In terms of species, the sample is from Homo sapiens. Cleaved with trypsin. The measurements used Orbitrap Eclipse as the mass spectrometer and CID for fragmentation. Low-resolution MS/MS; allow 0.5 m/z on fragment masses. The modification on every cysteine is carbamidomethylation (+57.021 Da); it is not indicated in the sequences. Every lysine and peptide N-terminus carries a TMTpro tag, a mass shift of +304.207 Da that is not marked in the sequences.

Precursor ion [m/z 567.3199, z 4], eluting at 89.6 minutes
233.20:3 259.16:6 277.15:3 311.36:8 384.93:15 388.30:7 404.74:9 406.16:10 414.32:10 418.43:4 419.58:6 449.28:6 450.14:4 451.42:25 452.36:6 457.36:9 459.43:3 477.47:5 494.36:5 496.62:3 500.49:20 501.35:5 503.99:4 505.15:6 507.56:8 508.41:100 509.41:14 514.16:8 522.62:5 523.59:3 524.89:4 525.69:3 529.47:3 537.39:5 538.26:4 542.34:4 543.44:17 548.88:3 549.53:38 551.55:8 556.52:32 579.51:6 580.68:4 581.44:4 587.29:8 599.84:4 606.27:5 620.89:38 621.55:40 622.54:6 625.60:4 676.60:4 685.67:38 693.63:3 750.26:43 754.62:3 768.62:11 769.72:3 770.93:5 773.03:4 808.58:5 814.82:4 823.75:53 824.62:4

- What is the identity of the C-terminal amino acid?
  Lysine [K].

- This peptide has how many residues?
  11 residues long.

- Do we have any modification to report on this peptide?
  Yes, it is modified: oxidation on M2 and oxidation on M8.

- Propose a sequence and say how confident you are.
  LM(ox)QDKEEM(ox)IGK
Confidence: 99%

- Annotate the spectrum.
  311.36 (y3 2+) | 384.93 (y4 2+) | 418.43 (b1) | 451.42 (y1) | 452.36 (y1 isotope) | 508.41 (y2) | 509.41 (y2 isotope) | 514.16 (y6 2+) | 537.39 (a2) | 620.89 (b5 2+) | 621.55 (y3) | 622.54 (y3 isotope) | 685.67 (b6 2+) | 693.63 (b3) | 750.26 (b7 2+) | 768.62 (y4) | 769.72 (y4 isotope) | 808.58 (b4) | 823.75 (b8 2+)

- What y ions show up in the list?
  y1, y2, y3, y4 and y6.